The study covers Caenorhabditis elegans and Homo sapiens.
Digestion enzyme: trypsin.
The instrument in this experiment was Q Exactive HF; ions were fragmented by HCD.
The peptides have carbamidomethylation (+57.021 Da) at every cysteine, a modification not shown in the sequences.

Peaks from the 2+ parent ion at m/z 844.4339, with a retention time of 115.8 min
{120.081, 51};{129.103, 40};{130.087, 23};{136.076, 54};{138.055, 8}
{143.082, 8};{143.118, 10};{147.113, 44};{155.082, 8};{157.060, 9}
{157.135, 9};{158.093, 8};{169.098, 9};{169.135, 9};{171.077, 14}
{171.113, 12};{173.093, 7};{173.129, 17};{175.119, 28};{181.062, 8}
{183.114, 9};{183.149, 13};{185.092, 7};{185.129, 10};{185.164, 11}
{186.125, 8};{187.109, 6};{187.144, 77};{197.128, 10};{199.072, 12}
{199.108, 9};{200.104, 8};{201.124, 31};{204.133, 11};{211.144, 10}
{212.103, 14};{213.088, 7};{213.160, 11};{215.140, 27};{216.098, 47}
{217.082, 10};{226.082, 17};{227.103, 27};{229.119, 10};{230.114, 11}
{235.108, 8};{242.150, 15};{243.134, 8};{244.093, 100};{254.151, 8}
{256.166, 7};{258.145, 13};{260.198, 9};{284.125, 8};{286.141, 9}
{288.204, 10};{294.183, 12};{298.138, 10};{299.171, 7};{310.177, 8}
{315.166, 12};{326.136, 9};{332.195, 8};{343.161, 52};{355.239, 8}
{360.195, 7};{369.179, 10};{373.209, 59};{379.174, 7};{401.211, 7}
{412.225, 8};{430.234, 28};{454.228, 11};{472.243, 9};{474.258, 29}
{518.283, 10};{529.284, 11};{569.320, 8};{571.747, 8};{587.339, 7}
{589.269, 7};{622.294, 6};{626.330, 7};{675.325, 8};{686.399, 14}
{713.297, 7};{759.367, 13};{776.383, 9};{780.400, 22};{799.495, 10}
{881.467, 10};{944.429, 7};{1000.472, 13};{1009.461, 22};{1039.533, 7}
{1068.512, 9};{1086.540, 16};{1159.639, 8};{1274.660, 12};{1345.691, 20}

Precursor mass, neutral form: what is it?
Using (m/z − 1.00728) × 2, the mass is 1686.853 Da.

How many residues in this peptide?
It contains 15 residues.

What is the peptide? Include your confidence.
NEVADTQMLVLTPEK
ID confidence: 0.99
Other possibilities: -

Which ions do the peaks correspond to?
147.113 y1, 373.209 y3, 474.258 y4, 587.339 y5, 686.399 y6, 799.495 y7, 1159.639 y10, 1274.660 y11, 1345.691 y12, 244.093 b2, 343.161 b3, 129.103 y1-H2O, 130.087 y1-NH3, 258.145 y2-H2O, 569.320 y5-H2O, 226.082 b2-H2O, 326.136 b3-NH3, 216.098 a2, 315.166 a3, 286.141 VAD internal

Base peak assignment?
m/z 244.093, ion b2, the first 2 residues (NE), charge 1+.